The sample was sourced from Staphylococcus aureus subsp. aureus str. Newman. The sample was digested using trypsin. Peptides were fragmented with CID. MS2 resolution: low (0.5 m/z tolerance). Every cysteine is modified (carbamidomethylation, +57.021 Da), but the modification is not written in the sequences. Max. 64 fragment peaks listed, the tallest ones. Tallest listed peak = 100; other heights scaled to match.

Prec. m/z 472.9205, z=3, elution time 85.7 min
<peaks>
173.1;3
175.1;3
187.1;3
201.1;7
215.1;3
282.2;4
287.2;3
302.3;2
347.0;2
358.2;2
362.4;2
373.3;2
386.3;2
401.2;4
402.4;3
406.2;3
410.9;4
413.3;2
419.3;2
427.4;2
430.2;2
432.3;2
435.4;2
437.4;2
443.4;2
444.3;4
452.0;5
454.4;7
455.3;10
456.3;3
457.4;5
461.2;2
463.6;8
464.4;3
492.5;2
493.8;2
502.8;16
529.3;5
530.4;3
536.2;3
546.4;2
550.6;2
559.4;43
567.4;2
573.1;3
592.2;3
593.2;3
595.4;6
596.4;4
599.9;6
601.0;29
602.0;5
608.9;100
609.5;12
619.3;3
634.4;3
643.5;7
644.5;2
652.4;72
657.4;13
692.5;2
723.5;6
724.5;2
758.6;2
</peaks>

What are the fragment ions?
175.1 = y1 +R, 619.3 = y5, 502.8 = y8 2+ +TFH, 559.4 = y9 2+ +I, 608.9 = y10 2+ +V, 652.4 = y11 2+ +S, 201.1 = b2 +IS, 282.2 = b3-H2O, 173.1 = a2

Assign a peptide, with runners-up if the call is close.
{"ISVITFHSLEDR": "high, 99%"}

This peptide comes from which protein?
Ribosomal RNA small subunit methyltransferase H (rsmH, A6QG79), residues 237 to 248.

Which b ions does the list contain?
b2.

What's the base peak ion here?
The signal at m/z 608.9 corresponds to y10 2+, namely the last 10 residues (VITFHSLEDR), charge 2+.